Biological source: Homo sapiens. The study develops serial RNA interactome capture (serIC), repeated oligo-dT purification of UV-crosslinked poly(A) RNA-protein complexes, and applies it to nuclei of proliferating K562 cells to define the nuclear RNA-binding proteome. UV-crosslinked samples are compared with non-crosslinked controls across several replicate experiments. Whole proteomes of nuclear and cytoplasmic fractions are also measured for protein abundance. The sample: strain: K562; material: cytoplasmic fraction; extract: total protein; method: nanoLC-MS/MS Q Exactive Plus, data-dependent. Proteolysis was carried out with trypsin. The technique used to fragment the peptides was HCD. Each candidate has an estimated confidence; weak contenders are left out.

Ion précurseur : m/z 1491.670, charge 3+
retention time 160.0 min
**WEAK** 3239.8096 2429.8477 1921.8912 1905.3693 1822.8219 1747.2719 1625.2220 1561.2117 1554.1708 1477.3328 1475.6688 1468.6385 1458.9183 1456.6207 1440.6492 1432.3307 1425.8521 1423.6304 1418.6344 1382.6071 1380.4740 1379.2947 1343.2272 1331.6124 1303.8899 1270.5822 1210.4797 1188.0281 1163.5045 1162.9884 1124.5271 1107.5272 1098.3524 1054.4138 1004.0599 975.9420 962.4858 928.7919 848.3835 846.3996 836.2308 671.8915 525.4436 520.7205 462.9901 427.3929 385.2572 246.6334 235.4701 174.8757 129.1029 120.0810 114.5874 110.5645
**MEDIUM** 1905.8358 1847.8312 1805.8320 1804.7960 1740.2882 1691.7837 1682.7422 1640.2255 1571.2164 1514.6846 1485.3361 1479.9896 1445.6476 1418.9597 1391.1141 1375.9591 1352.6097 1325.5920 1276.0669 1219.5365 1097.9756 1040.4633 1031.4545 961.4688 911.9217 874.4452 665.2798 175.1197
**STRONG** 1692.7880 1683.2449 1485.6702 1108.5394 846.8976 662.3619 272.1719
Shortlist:
1. FAESTEISELSHNFVMVNLEDEEEPKDEDFSPDGGYIPR isolated at M+1 (confidence 0.90)
Mods: none
Monoisotopic mass: 4470.9962 Da
Explained intensity: 73%
Cleavages seen: 23 of 38
From protein: Thioredoxin domain-containing protein 12 (TXNDC12, O95881)
Measured neutral mass: 4471.988 Da (M+1 peak)
Order not fixed by the main ion series: F1-A2, E3-E6, S8-L10, S11-H12, N18-E20, P25-D27, P32-D33, G34-Y36
Explained peaks:
y(15)++: 846.8976
y(6): 662.3619
parent-NH3+++: 1485.6702
y(2): 272.1719
y(15): 1692.7880
y(10): 1108.5394
y(29)++: 1683.2449
y(22)++: 1276.0669
y(8): 874.4452
y(18)++: 1040.4633
y(19)++: 1097.9756
b(15): 1691.7837
y(24)++: 1391.1141
b(33)++: 1905.8358
y(37)+++ isotope: 1418.9597
y(23)++: 1325.5920
b(13): 1445.6476
b(6): 665.2798
y(9): 961.4688
b(29)++: 1682.7422
y(32)++: 1847.8312
parent-H2O+++: 1485.3361
y(18)-H2O++: 1031.4545
b(16)++: 911.9217
y(27)++: 1571.2164
y(12): 1352.6097
y(1): 175.1197
b(16)-NH3: 1805.8320
b(10): 1107.5272
b(12): 1331.6124
b(16): 1822.8219
y(3): 385.2572
y(37)+++: 1418.6344
F immonium: 120.0810
b(15)++: 846.3996
b(30)-H2O++: 1747.2719
y(17)++: 975.9420
y(24)-NH3++: 1382.6071
b(17): 1921.8912
b(28)++: 1625.2220
y(25)++: 1440.6492